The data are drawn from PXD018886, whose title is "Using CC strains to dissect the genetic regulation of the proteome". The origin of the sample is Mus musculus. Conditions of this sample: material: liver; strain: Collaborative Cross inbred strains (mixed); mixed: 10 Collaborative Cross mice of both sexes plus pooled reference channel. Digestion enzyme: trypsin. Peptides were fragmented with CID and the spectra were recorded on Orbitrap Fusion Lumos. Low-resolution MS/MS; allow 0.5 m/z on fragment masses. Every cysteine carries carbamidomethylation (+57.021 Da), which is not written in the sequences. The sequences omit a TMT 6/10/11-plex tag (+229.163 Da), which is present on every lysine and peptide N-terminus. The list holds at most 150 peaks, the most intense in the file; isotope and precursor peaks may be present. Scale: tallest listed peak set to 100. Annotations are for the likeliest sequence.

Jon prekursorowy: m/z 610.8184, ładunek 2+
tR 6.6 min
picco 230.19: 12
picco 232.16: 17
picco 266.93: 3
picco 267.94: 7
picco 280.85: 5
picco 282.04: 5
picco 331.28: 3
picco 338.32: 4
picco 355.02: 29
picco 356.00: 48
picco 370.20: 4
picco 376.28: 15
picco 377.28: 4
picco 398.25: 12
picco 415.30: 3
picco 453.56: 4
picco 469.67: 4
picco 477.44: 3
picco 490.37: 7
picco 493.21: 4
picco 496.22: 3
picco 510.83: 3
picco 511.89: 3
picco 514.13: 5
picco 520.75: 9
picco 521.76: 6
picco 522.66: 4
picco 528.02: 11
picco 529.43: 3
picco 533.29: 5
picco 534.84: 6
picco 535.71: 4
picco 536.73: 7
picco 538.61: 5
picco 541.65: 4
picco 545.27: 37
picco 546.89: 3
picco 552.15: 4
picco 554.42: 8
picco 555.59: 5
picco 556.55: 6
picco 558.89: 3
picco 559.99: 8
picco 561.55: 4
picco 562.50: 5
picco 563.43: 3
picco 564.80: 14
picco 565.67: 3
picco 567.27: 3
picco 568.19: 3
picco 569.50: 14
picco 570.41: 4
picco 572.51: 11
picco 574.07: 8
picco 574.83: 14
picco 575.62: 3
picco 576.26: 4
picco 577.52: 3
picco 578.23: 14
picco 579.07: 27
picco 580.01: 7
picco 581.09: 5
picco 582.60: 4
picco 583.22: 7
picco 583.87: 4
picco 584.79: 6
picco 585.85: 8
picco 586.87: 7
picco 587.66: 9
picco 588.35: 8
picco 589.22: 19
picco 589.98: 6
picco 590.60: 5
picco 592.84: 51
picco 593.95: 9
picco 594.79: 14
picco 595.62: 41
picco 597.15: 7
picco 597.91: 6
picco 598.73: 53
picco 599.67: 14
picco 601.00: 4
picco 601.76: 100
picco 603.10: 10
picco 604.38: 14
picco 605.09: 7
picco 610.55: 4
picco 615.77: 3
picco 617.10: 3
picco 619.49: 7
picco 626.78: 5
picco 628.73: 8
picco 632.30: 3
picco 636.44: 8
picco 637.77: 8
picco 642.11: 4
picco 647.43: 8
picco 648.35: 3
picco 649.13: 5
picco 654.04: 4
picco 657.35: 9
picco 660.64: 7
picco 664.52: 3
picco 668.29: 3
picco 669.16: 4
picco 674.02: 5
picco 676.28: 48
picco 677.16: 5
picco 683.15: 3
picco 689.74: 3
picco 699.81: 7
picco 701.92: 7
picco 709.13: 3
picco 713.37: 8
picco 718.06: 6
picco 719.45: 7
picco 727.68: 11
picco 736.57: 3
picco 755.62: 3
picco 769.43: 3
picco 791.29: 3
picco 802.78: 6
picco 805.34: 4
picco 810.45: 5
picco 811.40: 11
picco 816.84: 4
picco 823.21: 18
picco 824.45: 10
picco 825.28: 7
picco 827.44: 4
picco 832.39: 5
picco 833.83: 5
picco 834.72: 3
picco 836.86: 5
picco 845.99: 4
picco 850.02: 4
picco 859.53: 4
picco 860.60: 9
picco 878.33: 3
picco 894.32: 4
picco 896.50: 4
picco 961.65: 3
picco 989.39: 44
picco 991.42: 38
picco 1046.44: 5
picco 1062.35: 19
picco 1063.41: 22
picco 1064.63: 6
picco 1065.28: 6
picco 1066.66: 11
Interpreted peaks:
232.16	y2
676.28	y6
823.21	y7
894.32	y8
398.25	b2
989.39	b7
1046.44	b8
805.34	y7-H2O
370.20	a2
545.27	y5 or b3
601.76	prec-H2O 2+
677.16	y6 iso1
Best match: PAFMPSEGR
Reliability: near certain
Lower-ranked matches: none
Mods: only the fixed ones
Monoisotopic mass: 1219.6222 Da
Mass error: +0.0 ppm
Intensity explained: 21%
Backbone bonds with an ion: 5 of 8
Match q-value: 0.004
Measured neutral mass: 1219.622 Da